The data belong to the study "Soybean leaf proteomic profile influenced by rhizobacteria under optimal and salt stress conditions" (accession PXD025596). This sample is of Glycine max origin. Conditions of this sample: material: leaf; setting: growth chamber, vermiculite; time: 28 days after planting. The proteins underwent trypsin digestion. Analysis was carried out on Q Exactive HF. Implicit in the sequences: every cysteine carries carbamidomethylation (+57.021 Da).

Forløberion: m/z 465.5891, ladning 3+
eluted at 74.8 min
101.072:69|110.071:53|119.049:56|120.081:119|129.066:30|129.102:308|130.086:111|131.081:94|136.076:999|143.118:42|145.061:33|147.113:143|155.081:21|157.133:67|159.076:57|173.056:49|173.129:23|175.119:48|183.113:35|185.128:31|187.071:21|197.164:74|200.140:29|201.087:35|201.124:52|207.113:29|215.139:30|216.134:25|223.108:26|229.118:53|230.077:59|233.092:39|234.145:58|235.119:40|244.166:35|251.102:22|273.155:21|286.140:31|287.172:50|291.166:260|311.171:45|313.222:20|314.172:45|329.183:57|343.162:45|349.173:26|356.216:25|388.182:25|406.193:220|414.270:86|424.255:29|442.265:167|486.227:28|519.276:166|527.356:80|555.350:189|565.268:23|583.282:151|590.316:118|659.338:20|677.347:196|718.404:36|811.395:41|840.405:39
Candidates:
#1 KAEILYSAIDGSK (confidence 99%)
Modified residues: none
Monoisotopic mass: 1393.7453 Da
Precursor mass error: +0.1 ppm
Intensity explained: 78%
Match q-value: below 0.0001
Precursor neutral mass: 1393.745 Da
Stretches of unproven order: K1-A2
Annotated peaks:
- y1-H2O, 129.102
- y1-NH3, 130.086
- int. SA-CO, 131.081
- imm(Y), 136.076
- int. GS, 145.061
- y1, 147.113
- int. AI-CO, 157.133
- int. SA, 159.076
- int. DG, 173.056
- b2-NH3, 183.113
- int. AI, 185.128
- b2, 200.140
- int. AE, 201.087
- int. ID-CO, 201.124
- y2-H2O, 216.134
- int. YS-CO, 223.108
- int. ID, 229.118
- int. YS-H2O, 233.092
- y2, 234.145
- int. YS, 251.102
- y3-H2O, 273.155
- int. IDG, 286.140
- y3, 291.166
- b3-H2O, 311.171
- int. AEI, 314.172
- b3, 329.183
- int. EIL, 356.216
- y4-H2O, 388.182
- y4, 406.193
- a4, 414.270
- b4-H2O, 424.255
- b4, 442.265
- y5, 519.276
- a5, 527.356
- b5, 555.350
- y6, 590.316
- y7-H2O, 659.338
- y7, 677.347
- y8, 840.405